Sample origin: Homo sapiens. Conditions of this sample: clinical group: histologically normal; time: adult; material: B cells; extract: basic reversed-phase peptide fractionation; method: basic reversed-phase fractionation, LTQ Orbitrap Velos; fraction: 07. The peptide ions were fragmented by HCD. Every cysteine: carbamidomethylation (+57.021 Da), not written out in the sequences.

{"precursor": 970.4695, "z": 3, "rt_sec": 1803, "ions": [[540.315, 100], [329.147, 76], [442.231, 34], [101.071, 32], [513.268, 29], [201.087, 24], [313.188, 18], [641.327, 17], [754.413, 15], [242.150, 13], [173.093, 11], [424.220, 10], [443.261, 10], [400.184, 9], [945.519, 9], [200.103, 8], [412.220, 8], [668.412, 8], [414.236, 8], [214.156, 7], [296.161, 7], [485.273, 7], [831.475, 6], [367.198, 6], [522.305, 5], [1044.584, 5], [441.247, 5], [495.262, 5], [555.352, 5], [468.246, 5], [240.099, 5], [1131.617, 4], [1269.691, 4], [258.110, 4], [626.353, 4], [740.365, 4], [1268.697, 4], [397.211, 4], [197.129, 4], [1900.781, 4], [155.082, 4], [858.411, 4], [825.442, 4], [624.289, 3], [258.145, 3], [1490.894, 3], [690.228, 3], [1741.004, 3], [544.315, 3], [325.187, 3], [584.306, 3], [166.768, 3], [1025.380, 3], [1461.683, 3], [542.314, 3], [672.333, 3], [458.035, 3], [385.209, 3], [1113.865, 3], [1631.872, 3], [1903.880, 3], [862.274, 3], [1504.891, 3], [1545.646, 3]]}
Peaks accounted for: 443.26: y4; 540.32: y5 +P; 668.41: y6 +K; 831.48: y7 +Y; 945.52: y8 +N; 1044.58: y9 +V; 1131.62: y10 +S; 201.09: b2 +AE; 329.15: b3 +Q; 442.23: b4 +L; 513.27: b5 +A; 641.33: b6 +Q; 754.41: b7 +I; 825.44: b8 +A; 258.15: y2-NH3; 424.22: b4-H2O; 495.26: b5-H2O; 173.09: a2; 414.24: a4; 485.27: a5; 200.10: internal AQ; 214.16: internal QL-CO; 240.10: internal EQ-H2O; 242.15: internal QL; 258.11: internal EQ; 313.19: internal QLA; 385.21: internal IAAE; 441.25: internal QLAQ; 101.07: immonium Q
Peptide: AEQLAQIAAENEEDEHSVNYKPPAQK
ID confidence: firm
Monoisotopic mass: 2908.3839 Da
Explained intensity: 78%
Bonds covered: 14 of 25
Protein's organism: Homo sapiens
Observed mass: 2908.387 Da